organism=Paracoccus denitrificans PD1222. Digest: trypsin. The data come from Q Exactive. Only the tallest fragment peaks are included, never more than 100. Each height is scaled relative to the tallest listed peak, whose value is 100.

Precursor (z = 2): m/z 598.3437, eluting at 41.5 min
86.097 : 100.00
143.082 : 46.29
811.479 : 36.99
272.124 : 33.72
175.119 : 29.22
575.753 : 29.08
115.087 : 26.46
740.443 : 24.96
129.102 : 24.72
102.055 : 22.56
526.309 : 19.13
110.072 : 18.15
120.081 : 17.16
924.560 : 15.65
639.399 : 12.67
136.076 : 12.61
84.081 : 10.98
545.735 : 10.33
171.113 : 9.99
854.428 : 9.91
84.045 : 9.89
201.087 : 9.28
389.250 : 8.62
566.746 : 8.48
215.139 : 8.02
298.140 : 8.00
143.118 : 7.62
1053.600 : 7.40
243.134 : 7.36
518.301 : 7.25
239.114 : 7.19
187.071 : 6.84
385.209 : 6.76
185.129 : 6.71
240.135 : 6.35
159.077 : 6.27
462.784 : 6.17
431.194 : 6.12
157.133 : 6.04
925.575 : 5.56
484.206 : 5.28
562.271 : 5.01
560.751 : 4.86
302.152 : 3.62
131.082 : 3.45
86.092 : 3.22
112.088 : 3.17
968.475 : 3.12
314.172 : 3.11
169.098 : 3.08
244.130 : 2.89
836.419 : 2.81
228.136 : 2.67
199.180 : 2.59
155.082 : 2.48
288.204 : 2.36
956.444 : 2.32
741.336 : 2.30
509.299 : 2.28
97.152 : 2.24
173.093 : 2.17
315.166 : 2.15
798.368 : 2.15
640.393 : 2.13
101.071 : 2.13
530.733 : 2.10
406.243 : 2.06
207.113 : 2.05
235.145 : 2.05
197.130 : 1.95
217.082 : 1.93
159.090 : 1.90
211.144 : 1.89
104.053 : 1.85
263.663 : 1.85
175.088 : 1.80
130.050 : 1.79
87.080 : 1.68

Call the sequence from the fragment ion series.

Precursor m/z 598.3437 at 2+ works out to 1194.673 Da neutral mass.

y series, reading in from the C-terminus, initial value water plus a proton (19.018):
y1 175.119: +156.101 = R
y2 288.204: +113.085 = L/I
y3 389.250: +101.046 = T
y4 526.309: +137.059 = H
y5 639.399: +113.090 = L/I
y6 740.443: +101.044 = T
y7 811.479: +71.036 = A
y8 924.560: +113.081 = L/I
y9 1053.600: +129.040 = E
From the end of the y ladder to the whole peptide (MH+): 142.08 = tentatively A + A

From a start of one proton (1.007), the b ions read from the N-terminal end:
b2 143.082: +142.075 = tentatively A + A
b3 272.124: +129.042 = E
b4 385.209: +113.085 = L/I

These steps get as far as {142.075}ELATLHTLR, leaving the gaps open. L = Leu or Ile.

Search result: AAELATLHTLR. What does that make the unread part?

The gap of 142.075 is AA, calculated 142.074.
Calculated mass 1194.672 Da; observed 1194.673 Da.

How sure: 0.99
Peak identities:
* 84.045 = immonium E-H2O
* 86.097 = immonium L/I
* 102.055 = immonium E
* 110.072 = immonium H
* 112.088 = immonium R-NH3
* 115.087 = a2
* 143.082 = b2
* 155.082 = int. AT-H2O
* 157.133 = int. LA-CO
* 173.093 = int. AT
* 175.119 = y1
* 185.129 = int. LA
* 197.130 = int. TL-H2O
* 201.087 = int. AE
* 215.139 = int. TL
* 239.114 = int. HT
* 243.134 = int. EL
* 244.130 = a3
* 272.124 = b3
* 288.204 = y2
* 314.172 = int. AEL
* 385.209 = b4
* 389.250 = y3
* 406.243 = y7²⁺
* 462.784 = y8²⁺
* 518.301 = y9-H2O²⁺
* 526.309 = y4
* 639.399 = y5
* 740.443 = y6
* 811.479 = y7
* 924.560 = y8
* 1053.600 = y9